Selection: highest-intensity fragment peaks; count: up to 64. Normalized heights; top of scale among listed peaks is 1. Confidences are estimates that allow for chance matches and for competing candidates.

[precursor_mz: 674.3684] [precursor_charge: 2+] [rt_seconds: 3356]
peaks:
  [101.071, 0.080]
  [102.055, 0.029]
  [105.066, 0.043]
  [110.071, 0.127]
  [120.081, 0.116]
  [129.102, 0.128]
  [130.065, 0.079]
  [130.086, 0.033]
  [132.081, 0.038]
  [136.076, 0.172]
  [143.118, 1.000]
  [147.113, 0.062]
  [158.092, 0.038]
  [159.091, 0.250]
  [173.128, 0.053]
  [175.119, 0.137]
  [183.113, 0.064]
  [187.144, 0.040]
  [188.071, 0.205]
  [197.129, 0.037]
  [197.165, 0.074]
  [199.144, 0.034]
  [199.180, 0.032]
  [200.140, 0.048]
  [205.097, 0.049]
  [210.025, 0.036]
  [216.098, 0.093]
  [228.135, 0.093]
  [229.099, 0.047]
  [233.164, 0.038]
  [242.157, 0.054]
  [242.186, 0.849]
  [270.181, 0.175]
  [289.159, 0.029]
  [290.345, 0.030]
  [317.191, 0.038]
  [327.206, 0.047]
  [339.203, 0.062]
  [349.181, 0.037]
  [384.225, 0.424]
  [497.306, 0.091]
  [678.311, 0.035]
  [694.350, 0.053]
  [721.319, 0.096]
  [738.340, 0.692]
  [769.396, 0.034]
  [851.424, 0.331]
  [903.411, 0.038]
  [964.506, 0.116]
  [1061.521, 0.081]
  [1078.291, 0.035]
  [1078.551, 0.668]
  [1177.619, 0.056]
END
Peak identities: 175.119 -> y1 +R | 349.181 -> y3 +SS | 738.340 -> y6 +PYE | 851.424 -> y7 +L | 964.506 -> y8 +I | 1078.551 -> y9 +N | 1177.619 -> y10 +V | 270.181 -> b2 +(cam)-LV | 384.225 -> b3 +N | 497.306 -> b4 +I | 158.092 -> y1-NH3 | 721.319 -> y6-NH3 | 1061.521 -> y9-NH3 | 143.118 -> a1 | 242.186 -> a2 | 200.140 -> internal NI-CO | 228.135 -> internal NI | 102.055 -> imm E | 136.076 -> imm Y
Peptide call: (cam)-LVNILPYESSR
Confidence: 85%
Mods: carbamidomethylation on the N-terminus
Chemical formula: C60H98N16O19
Theoretical neutral mass: 1346.7194 Da
Precursor mass error: +2.1 ppm
Matched intensity: 70%
Bond coverage: 7 of 10
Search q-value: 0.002
Neutral mass: 1346.722 Da
Residues the ladder does not order: P6-E8

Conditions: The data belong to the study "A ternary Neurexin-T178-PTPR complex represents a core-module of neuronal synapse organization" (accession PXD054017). The study's record names Mus musculus and Rattus norvegicus. Digestion protease: trypsin.